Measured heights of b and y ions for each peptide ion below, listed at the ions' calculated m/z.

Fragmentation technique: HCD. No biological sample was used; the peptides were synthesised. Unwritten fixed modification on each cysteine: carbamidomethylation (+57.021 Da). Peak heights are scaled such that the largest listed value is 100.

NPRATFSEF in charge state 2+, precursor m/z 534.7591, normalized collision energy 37
166.086	100	y1
212.103	3	b2
270.648	3	b5++
295.129	2	y2
368.204	12	b3
387.698	1	b7++
439.241	7	b4
540.289	26	b5
687.357	33	b6
774.389	33	b7
857.415	9	y7
903.432	42	b8
954.468	2	y8

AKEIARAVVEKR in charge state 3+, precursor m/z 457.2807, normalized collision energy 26
175.119	5	y1
200.139	11	b2
303.214	9	y2
329.182	4	b3
420.259	2	b8++
464.788	6	y8++
521.330	17	y9++
531.325	3	y4
534.314	3	b10++
585.851	100	y10++
649.899	4	y11++

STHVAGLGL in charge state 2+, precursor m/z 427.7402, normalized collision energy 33
132.102	100	y1
189.123	90	y2
302.207	1	y3
326.146	80	b3
425.214	43	b4
496.251	23	b5
553.273	63	b6
666.357	15	b7
723.378	18	b8

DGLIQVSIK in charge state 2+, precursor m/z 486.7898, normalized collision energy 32
147.113	19	y1
173.056	13	b2
260.197	10	y2
286.140	48	b3
344.224	6	y6++
347.229	30	y3
399.224	3	b4
446.297	28	y4
574.356	63	y5
687.440	100	y6
800.524	8	y7

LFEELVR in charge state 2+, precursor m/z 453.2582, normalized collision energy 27
175.119	5	y1
261.160	16	b2
274.187	3	y2
387.271	7	y3
390.202	2	b3
396.716	4	y6++
516.314	21	y4
645.357	100	y5
792.425	35	y6

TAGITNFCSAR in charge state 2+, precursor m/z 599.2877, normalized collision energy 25
173.092	21	b2
175.119	3	y1
230.114	37	b3
246.156	2	y2
333.188	5	y3
343.198	12	b4
428.193	9	y7++
444.245	3	b5
484.735	1	y8++
493.219	14	y4
513.245	7	y9++
548.764	4	y10++
640.287	16	y5
754.330	25	y6
855.378	100	y7
968.462	7	y8
1025.483	46	y9